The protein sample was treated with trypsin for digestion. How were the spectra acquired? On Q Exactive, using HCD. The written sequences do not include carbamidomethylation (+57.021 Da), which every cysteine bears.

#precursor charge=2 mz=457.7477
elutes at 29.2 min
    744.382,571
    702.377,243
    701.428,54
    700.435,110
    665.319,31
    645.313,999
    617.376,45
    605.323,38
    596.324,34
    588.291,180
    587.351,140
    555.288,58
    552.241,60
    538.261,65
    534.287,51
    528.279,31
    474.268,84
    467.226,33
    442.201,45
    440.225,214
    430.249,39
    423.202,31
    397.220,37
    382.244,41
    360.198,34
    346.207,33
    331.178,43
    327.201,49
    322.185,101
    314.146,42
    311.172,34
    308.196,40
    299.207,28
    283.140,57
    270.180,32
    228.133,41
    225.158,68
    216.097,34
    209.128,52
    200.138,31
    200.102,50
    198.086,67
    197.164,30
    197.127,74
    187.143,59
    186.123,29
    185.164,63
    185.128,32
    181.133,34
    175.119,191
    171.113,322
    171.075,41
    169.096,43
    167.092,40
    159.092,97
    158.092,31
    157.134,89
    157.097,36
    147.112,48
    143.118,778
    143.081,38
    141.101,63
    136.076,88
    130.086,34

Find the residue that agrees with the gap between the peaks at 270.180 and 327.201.
For a gap of 57.021, the match is glycine (G), with residue mass 57.021.

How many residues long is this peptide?
It has 9 residues.

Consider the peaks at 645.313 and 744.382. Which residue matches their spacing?
With a residue mass of 99.068, valine (V) matches the gap of 99.069.

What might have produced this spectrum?
GIVGMPGQR (99%)

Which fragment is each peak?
[(175.119, "y1"), (360.198, "y3"), (588.291, "y5"), (645.313, "y6"), (744.382, "y7"), (171.113, "b2"), (270.180, "b3"), (327.201, "b4"), (158.092, "y1-NH3"), (143.118, "a2"), (299.207, "a4"), (157.097, "VG internal"), (283.140, "PGQ internal")]